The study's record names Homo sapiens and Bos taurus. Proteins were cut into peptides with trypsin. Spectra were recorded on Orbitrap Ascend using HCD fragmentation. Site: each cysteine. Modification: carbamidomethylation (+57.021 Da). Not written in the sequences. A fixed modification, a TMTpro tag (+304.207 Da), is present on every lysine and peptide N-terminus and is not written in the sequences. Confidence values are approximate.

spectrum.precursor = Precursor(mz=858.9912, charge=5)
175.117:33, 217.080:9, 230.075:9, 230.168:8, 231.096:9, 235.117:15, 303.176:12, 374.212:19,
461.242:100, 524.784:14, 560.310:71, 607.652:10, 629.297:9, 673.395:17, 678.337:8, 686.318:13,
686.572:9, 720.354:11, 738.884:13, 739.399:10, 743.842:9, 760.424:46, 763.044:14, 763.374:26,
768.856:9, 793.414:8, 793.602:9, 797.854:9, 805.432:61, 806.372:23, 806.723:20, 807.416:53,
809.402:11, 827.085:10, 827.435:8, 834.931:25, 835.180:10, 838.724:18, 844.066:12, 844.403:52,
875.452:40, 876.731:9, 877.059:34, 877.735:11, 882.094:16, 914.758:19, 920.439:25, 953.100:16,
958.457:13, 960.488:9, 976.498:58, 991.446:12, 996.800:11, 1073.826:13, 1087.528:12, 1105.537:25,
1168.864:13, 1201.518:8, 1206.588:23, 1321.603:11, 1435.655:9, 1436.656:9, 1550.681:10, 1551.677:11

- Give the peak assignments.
  175.117 (y1); 217.080 (DT internal); 230.075 (DN internal); 231.096 (TE internal); 235.117 (HP internal); 303.176 (y2); 374.212 (y3); 461.242 (y4); 524.784 (b8²⁺); 560.310 (y5); 673.395 (y6); 678.337 (b18³⁺); 738.884 (b12²⁺); 760.424 (y7); 805.432 (b6); 807.416 (b13²⁺); 875.452 (y8); 876.731 (b23³⁺); 976.498 (y9); 1087.528 (y10-H2O); 1105.537 (y10); 1206.588 (y11); 1321.603 (y12); 1435.655 (y13); 1436.656 (y13 M+1); 1550.681 (y14); 1551.677 (y14 M+1)

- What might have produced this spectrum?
  #1 TGGIGDSRPPSFHPHAGGGS(ph)QENLDNDTETDSLVSAQR [98%]

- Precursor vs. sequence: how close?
  We calculate m/z 858.9980, so the error is -7.9 ppm.

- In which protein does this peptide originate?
  Segment polarity protein dishevelled homolog DVL-3 (DVL3, Q92997, Homo sapiens), residues 106 to 143; the same sequence is also encoded elsewhere (other genes: 1).